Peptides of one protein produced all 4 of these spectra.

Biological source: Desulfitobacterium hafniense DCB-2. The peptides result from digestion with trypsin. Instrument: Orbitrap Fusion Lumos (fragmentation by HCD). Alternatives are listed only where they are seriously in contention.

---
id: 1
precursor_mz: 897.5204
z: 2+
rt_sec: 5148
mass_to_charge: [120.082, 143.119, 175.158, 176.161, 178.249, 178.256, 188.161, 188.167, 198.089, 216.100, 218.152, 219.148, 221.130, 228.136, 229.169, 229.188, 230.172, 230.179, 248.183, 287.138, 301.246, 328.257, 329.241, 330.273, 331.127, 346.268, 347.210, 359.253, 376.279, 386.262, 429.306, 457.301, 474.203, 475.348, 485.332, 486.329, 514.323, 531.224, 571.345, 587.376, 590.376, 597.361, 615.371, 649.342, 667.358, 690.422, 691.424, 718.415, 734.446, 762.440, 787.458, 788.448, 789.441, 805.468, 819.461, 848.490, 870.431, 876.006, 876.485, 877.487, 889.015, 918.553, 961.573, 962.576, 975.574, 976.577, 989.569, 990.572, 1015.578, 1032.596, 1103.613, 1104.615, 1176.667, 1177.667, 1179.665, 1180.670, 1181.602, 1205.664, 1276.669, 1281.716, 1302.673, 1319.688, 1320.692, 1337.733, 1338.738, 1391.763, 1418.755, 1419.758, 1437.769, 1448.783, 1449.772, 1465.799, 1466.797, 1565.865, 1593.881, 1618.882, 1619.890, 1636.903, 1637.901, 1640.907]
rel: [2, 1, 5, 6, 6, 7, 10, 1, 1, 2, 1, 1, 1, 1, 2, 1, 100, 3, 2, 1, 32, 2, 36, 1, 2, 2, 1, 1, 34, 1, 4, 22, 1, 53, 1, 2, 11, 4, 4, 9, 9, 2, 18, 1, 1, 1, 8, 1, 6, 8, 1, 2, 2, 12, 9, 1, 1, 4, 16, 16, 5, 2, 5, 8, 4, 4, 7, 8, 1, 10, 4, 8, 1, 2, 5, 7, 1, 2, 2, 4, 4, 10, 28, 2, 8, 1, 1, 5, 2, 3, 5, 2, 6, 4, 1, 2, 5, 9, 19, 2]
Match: (tmt)-VQGTFGGINTDVK(tmt), 0.99
Fragment ions:
120.08 imm(F)
198.09 internal NT-H2O
216.10 internal NT
228.14 internal IN
230.17 cleaved tag
287.14 internal QGT
301.25 a1
329.24 b1
331.13 internal NTD
359.25 y1-NH3
376.28 y1
429.31 a2
457.30 b2
475.35 y2
486.33 a3
514.32 b3
587.38 a4
590.38 y3
597.36 b4-H2O
615.37 b4
691.42 y4
734.45 a5
762.44 b5
787.46 y5-H2O
788.45 y5-NH3
805.47 y5
819.46 b6
848.49 a7
876.49 b7
877.49 b7 M+1
918.55 y6
961.57 a8
975.57 y7
976.58 y7 M+1
989.57 b8
1015.58 y8-NH3
1032.60 y8
1103.61 b9
1179.67 y9
1180.67 y9 M+1
1302.67 b11-NH3
1319.69 b11
1337.73 y11
1418.76 b12
1465.80 y12

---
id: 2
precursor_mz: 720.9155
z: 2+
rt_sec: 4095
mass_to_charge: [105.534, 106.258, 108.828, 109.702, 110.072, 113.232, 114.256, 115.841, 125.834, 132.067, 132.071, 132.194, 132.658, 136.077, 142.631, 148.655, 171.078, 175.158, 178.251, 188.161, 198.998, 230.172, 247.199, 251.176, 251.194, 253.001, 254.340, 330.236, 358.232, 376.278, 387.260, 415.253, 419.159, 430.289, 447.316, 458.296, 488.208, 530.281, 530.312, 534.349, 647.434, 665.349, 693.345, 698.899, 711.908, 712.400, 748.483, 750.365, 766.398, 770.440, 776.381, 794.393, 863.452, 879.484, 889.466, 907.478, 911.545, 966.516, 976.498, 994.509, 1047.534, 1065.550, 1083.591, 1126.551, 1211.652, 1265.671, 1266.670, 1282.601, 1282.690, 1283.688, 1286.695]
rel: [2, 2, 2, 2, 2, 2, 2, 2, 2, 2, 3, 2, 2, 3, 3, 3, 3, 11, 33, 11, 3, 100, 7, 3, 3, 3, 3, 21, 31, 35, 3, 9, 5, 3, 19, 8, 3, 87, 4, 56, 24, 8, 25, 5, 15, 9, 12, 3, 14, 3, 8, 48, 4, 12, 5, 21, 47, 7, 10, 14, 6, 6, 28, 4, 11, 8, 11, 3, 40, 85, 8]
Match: (tmt)-QGDYTISAK(tmt), 0.99
Fragment ions:
136.08 imm(Y)
230.17 cleaved tag
330.24 a1
358.23 b1
376.28 y1
387.26 a2
415.25 b2
430.29 y2-NH3
447.32 y2
530.28 b3
534.35 y3
647.43 y4
665.35 a4
693.35 b4
711.91 p-H2O^2
712.40 p-NH3^2
748.48 y5
766.40 a5
776.38 b5-H2O
794.39 b5
879.48 a6
889.47 b6-H2O
907.48 b6
911.55 y6
966.52 a7
976.50 b7-H2O
994.51 b7
1047.53 b8-H2O
1065.55 b8
1083.59 y8

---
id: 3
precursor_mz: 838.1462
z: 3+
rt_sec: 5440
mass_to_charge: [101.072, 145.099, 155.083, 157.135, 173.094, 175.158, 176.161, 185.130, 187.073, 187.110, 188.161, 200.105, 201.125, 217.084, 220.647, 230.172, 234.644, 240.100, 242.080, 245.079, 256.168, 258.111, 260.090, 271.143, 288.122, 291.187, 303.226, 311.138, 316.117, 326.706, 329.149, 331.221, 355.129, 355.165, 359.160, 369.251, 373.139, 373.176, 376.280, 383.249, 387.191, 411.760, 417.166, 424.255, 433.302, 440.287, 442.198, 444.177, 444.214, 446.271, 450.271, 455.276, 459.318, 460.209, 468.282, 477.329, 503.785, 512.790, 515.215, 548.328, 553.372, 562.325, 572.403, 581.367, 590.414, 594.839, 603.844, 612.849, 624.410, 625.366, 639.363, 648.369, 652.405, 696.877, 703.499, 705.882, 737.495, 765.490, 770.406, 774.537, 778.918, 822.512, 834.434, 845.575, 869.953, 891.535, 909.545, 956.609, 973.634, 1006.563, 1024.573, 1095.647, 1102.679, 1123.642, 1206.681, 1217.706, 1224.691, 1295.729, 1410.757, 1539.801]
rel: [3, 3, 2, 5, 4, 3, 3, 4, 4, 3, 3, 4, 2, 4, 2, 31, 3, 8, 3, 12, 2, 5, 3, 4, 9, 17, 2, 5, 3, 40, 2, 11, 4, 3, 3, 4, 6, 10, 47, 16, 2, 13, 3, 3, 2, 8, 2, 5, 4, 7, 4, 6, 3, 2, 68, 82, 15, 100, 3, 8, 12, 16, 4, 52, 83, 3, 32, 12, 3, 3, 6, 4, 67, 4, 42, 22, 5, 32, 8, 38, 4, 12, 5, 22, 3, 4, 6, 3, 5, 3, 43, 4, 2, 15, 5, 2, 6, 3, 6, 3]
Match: (tmt)-THIALGSDVTADEQAAILTK(tmt), 0.99
Fragment ions:
101.07 imm(Q)
145.10 internal TA-CO
155.08 internal TA-H2O
157.14 internal IA-CO
173.09 internal TA
185.13 internal IA
187.07 internal AD
200.11 internal QA
201.13 internal VT
217.08 internal DE-CO
230.17 cleaved tag
234.64 b2^2
240.10 internal EQ-H2O
242.08 internal GSD-H2O
245.08 internal DE
256.17 internal AAI
258.11 internal EQ
260.09 internal GSD
271.14 internal QAA
288.12 internal TAD
291.19 b3^2
303.23 a1
311.14 internal EQA-H2O
316.12 internal ADE
326.71 b4^2
329.15 internal EQA
331.22 b1
355.13 internal DEQ-H2O
359.16 internal GSDV
369.25 internal AAIL
373.14 internal DEQ
373.18 internal LGSD
376.28 y1
383.25 b5^2
387.19 internal DVTA
411.76 b6^2
417.17 internal TADE
440.29 a2
444.18 internal ADEQ
446.27 b7-H2O^2
450.27 b2-H2O
455.28 b7^2
459.32 y2-H2O
468.28 b2
477.33 y2
503.79 b8-H2O^2
512.79 b8^2
553.37 a3
562.33 b9^2
572.40 y3-H2O
581.37 b3
590.41 y3
603.84 b10-H2O^2
612.85 b10^2
624.41 a4
639.36 b11-H2O^2
648.37 b11^2
652.41 b4
696.88 b12-H2O^2
703.50 y4
705.88 b12^2
737.50 a5
765.49 b5
770.41 b13^2
774.54 y5
822.51 b6
834.43 b14^2
845.58 y6
869.95 b15^2
891.54 b7-H2O
909.55 b7
956.61 y7-NH3
973.63 y7
1006.56 b8-H2O
1024.57 b8
1095.65 a9
1102.68 y8
1123.64 b9
1206.68 b10-H2O
1217.71 y9
1224.69 b10
1295.73 b11
1410.76 b12
1539.80 b13

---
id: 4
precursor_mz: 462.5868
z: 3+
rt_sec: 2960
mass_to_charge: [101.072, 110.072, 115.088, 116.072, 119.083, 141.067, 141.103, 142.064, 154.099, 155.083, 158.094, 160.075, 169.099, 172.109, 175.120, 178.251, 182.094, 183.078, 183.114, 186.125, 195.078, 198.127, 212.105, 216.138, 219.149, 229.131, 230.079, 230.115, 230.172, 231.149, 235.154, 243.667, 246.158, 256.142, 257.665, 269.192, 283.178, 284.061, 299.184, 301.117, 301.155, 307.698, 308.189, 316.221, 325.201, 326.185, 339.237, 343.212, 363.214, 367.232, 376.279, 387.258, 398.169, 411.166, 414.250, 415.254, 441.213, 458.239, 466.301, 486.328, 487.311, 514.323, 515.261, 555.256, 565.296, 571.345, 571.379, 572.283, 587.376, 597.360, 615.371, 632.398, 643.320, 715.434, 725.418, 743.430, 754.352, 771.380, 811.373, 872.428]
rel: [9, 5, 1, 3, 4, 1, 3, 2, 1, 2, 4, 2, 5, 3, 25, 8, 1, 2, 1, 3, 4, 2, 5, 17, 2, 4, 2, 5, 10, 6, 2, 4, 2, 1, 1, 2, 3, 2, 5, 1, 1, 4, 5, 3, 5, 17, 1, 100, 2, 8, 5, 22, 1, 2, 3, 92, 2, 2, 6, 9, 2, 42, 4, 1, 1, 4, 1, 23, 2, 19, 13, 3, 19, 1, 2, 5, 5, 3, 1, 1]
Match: (tmt)-NAVTQAGGDPAR, 0.99
Fragment ions:
101.07 imm(Q)
141.10 internal PA-CO
158.09 y1-NH3
169.10 internal PA
172.11 y3^2
175.12 y1
212.11 internal TQ-H2O
229.13 y2-NH3
230.08 internal GGD
230.12 internal TQ
230.17 cleaved tag
246.16 y2
301.12 internal AGGD
301.16 internal TQA
316.22 a1
325.20 y3-H2O
326.19 y3-NH3
343.21 y3
387.26 a2
415.25 b2
441.21 y4-NH3
458.24 y4
486.33 a3
514.32 b3
515.26 y5
555.26 y6-NH3
572.28 y6
587.38 a4
597.36 b4-H2O
615.37 b4
643.32 y7
715.43 a5
725.42 b5-H2O
743.43 b5
754.35 y8-NH3
771.38 y8
872.43 y9

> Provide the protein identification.
Urocanate reductase (Dhaf_3960, B8FSI5).

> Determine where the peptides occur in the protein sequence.
NAVTQAGGDPAR (120-131), THIALGSDVTADEQAAILTK (199-218), QGDYTISAK (311-319), VQGTFGGINTDVK (515-527).

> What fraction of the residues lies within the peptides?
54 of 577 residues; coverage 9%.